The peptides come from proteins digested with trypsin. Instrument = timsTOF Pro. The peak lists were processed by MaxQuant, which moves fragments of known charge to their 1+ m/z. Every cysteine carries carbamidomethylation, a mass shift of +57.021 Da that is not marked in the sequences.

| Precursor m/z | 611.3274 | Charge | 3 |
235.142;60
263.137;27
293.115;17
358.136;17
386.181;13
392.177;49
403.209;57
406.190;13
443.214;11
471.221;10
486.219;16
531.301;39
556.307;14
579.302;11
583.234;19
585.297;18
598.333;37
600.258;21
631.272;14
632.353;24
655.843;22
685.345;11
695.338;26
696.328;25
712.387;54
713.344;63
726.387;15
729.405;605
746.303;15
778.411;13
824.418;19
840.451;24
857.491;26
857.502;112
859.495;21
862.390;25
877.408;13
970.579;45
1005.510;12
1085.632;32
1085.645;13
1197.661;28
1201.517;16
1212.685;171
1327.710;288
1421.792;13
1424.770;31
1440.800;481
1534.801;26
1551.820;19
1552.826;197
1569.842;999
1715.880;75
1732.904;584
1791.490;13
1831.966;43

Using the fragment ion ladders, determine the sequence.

The precursor sits at m/z 611.3274 with charge 3+, so the neutral mass is 1830.960 Da.

The y series goes from the C-terminus, and its starting value is water plus a proton (19.018):
y? 403.209: +384.191 = an open gap
y? 531.301: +128.092 = K
y? 632.353: +101.052 = T
y? 729.405: +97.052 = P
y? 857.502: +128.097 = K
y? 970.579: +113.077 = L/I
y? 1212.685: +242.106 = a gap (could be N + Q, in either order)
y? 1327.710: +115.025 = D
y? 1440.800: +113.090 = L/I
y? 1569.842: +129.042 = E
y? 1732.904: +163.062 = Y
The gap from the last y ion to the whole peptide (MH+) is 99.06, which corresponds to V

For the b series, read from the N-terminus and start from a proton (1.007):
b2 263.137: +262.130 = a gap (could be V + Y, in either order)
b3 392.177: +129.040 = E
b? 862.390: +470.213 = an open gap

Putting the steps together: VYELD{242.106}LKPTK{384.191}. This is not a full sequence. Mass does not tell L from I, so L stands for either.

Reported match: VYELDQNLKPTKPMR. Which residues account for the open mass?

242.106: QN, 242.102 by calculation
384.191: PMR, 384.194 by calculation
Peptide mass: 1830.966 Da (calculated).

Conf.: 0.99
Peak annotations:
mz,ion
235.142,a2
263.137,b2
358.136,int. DQN
386.181,y3-NH3
392.177,b3
403.209,y3
471.221,int. LDQN
486.219,int. ELDQ
531.301,y4
598.333,y10-NH3^2+
632.353,y5
655.843,y11-NH3^2+
712.387,y6-NH3
729.405,y6
857.502,y7
862.390,b7
970.579,y8
1212.685,y10
1327.710,y11
1440.800,y12
1551.820,y13-H2O
1552.826,y13-NH3
1569.842,y13
1715.880,y14-NH3
1732.904,y14
1831.966,p